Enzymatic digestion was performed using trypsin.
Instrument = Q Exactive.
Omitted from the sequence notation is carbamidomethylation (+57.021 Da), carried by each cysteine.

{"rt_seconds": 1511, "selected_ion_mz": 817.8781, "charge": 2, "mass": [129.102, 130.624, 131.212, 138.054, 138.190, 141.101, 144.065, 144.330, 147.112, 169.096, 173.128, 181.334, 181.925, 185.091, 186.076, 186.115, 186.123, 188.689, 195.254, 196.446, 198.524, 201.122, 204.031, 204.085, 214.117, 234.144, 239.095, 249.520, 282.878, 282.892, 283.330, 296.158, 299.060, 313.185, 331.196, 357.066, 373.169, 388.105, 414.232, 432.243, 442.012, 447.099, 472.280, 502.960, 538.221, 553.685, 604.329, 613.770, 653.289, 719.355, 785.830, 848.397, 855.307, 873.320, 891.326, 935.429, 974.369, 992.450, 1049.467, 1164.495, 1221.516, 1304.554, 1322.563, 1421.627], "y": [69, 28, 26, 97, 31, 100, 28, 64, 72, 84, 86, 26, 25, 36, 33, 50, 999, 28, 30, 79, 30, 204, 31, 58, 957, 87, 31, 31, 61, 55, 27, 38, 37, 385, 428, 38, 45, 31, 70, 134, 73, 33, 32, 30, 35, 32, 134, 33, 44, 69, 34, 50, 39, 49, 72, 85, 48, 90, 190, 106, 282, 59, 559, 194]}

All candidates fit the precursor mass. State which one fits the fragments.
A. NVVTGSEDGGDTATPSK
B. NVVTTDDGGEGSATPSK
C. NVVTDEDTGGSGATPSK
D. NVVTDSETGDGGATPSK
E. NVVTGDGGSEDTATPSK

Option E.

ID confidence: confident
Fragment annotation: 129.10 y1-H2O, 147.11 y1, 173.13 int. VT-CO, 185.09 int. PS, 186.12 a2, 201.12 int. VT, 214.12 b2, 234.14 y2, 296.16 b3-NH3, 313.19 b3, 331.20 y3, 373.17 int. VTGD, 414.23 b4, 432.24 y4, 604.33 y6, 719.36 y7, 848.40 y8, 935.43 y9, 992.45 y10, 1049.47 y11, 1164.50 y12, 1221.52 y13, 1304.55 b14, 1322.56 y14, 1421.63 y15